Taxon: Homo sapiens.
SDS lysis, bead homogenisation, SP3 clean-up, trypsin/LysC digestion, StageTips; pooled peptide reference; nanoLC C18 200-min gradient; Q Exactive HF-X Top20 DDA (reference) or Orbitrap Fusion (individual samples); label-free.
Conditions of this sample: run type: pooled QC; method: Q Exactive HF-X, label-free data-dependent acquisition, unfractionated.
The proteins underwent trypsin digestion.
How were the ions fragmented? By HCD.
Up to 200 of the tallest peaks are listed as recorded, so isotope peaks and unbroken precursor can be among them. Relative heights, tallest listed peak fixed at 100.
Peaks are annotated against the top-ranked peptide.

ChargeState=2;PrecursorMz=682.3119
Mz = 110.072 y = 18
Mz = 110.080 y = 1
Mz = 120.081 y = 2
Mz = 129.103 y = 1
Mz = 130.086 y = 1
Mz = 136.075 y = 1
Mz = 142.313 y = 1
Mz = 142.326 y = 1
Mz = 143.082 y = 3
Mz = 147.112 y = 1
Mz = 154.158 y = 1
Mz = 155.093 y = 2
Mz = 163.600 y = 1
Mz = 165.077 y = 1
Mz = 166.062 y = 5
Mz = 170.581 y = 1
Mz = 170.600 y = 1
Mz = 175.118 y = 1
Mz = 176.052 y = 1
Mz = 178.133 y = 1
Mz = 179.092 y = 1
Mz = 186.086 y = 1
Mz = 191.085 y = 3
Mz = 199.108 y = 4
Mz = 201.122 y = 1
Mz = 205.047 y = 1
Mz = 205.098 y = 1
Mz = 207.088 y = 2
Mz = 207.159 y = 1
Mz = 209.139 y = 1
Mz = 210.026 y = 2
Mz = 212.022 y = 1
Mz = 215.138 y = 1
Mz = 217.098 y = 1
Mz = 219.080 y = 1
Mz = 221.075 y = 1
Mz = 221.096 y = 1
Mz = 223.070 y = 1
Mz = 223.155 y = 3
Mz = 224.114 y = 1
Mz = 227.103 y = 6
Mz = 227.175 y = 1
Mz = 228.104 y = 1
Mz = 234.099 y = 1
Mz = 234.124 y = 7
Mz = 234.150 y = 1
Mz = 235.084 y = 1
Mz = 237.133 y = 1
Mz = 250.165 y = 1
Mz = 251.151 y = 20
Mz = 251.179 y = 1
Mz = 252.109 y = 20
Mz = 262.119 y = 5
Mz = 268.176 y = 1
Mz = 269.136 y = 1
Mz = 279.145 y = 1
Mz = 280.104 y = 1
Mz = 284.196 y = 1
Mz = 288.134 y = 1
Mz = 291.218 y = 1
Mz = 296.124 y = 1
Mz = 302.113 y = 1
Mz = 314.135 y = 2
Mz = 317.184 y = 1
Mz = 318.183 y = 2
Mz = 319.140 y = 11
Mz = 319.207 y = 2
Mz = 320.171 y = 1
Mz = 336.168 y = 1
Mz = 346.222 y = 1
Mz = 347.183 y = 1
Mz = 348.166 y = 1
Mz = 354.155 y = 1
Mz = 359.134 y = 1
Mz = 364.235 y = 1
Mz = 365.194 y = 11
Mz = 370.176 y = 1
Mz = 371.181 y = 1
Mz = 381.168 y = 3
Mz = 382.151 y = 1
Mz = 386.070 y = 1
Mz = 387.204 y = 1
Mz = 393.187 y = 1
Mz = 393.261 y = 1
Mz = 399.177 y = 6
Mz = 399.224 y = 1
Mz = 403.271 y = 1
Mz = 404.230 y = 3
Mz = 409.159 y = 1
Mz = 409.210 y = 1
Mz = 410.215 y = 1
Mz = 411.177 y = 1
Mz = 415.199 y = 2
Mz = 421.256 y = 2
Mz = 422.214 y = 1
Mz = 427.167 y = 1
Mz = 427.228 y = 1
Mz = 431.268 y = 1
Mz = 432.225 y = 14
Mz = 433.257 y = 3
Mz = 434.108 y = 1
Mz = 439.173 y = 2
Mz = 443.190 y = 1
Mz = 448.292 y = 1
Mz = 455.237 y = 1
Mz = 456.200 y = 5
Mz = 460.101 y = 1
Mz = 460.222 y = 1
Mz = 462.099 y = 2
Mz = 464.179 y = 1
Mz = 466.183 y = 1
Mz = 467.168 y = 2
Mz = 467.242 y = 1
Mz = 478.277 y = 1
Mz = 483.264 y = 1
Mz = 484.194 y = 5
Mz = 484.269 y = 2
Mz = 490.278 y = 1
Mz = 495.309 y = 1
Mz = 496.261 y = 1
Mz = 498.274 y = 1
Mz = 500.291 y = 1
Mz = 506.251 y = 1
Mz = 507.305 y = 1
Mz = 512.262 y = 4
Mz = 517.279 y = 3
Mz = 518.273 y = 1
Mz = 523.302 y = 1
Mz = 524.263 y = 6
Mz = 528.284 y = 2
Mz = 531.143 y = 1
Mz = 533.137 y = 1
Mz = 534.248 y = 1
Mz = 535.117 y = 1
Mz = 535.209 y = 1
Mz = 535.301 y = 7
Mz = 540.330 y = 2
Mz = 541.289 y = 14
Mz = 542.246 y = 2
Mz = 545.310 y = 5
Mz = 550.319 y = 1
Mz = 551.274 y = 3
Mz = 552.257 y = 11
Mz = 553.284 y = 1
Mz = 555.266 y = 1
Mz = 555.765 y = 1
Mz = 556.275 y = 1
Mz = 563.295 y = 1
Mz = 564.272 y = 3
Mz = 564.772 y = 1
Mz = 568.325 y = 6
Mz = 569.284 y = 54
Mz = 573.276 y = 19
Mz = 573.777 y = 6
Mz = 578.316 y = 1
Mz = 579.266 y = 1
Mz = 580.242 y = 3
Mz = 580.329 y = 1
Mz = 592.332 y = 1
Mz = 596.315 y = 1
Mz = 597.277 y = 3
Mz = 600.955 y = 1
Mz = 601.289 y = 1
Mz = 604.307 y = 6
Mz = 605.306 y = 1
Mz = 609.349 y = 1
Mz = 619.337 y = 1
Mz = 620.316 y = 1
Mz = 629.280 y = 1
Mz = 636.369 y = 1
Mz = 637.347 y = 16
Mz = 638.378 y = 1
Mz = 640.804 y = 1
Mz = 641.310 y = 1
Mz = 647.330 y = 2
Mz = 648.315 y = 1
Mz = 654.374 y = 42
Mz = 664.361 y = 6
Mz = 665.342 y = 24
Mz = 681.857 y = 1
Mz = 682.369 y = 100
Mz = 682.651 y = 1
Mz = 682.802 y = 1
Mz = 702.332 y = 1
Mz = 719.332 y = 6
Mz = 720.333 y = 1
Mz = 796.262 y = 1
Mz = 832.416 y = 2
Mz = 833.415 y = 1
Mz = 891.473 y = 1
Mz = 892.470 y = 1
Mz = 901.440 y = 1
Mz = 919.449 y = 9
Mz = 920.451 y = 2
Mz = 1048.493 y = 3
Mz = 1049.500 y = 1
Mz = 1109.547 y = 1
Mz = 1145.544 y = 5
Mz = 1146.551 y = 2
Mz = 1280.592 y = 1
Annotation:
175.118: y1 +R
517.279: y5
604.307: y6 +S
719.332: y7 +D
832.416: y8 +L
919.449: y9 +S
1048.493: y10 +E
1145.544: y11 +P
573.276: y11^2
219.080: b2 +SM
901.440: y9-H2O
564.272: y11-H2O^2
427.167: b4-H2O
191.085: a2
564.772: y11-H2O^2 isotope
573.777: y11^2 isotope
605.306: y6 isotope
720.333: y7 isotope
833.415: y8 isotope
920.451: y9 isotope
1049.500: y10 isotope
1146.551: y11 isotope
Plausible peptides:
1. SMPESLDSPTSGR (prob. 0.90)
Modified residues: none
Theoretical neutral mass: 1362.6085 Da
Bond coverage: 8 of 12
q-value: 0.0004
Protein's organism: Homo sapiens
Precursor neutral mass: 1362.609 Da